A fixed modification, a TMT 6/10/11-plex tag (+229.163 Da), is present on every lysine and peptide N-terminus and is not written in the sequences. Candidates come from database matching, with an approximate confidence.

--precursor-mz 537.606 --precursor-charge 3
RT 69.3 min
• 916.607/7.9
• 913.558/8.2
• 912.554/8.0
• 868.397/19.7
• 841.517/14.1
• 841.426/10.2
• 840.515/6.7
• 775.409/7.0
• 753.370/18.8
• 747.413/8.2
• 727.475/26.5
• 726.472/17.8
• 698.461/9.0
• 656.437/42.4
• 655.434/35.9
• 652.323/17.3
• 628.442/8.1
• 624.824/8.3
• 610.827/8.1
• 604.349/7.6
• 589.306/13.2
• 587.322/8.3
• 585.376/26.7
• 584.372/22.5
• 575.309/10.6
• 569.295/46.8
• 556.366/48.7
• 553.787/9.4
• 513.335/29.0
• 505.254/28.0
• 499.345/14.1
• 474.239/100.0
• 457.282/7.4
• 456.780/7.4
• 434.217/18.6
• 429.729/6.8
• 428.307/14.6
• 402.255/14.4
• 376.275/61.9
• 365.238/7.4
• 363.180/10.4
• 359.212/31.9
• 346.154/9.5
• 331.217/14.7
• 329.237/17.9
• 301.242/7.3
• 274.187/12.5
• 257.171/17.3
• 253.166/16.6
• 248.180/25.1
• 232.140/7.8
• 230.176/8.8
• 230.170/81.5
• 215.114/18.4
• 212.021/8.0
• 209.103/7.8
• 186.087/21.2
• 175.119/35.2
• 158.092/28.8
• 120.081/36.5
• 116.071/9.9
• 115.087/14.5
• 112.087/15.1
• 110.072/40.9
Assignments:
- 175.119: y1 +R
- 232.140: y2 +G
- 363.180: y3 +M
- 434.217: y4 +A
- 505.254: y5 +A
- 652.323: y6 +F
- 753.370: y7 +T
- 868.397: y8 +D
- 569.295: y10^2 +LR
- 359.212: b1 +E
- 474.239: b2 +D
- 587.322: b3 +L
- 429.729: b5^2 +RD
- 553.787: b7^2 +TF
- 589.306: b8^2 +A
- 624.824: b9^2 +A
- 158.092: y1-NH3
- 215.114: y2-NH3
- 346.154: y3-NH3
- 841.426: b5-NH3
- 331.217: a1
- 112.087: imm. R-NH3
- 120.081: imm. F
- 230.170: intact tag
Best match: EDLRDTFAAMGR
How sure: very high, 99%
Matched intensity: 46%; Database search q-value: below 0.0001; From protein: Myosin light chain 11 (MYL11, A0A9L0RRT1); Residues: 78-89; Order taken from the database: none
Apparently also in the isolation window: VVAGVANALAHK, 3+, precursor 536.67. Ions: y1 376.275, b2 428.307, b3 499.345, y2 513.335, b4 556.366, y3 584.372, b5 655.434, b6 726.472, b7 840.515

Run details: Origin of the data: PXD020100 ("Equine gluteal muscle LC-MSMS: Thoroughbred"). The sample material stems from Equus caballus. Conditions of this sample: strain: Thoroughbred; material: gluteus medius muscle; mixed groups: 5 RER-susceptible and 5 control horses in one TMT11 multiplex. The peptides come from proteins digested with trypsin. Instrument: Q Exactive HF.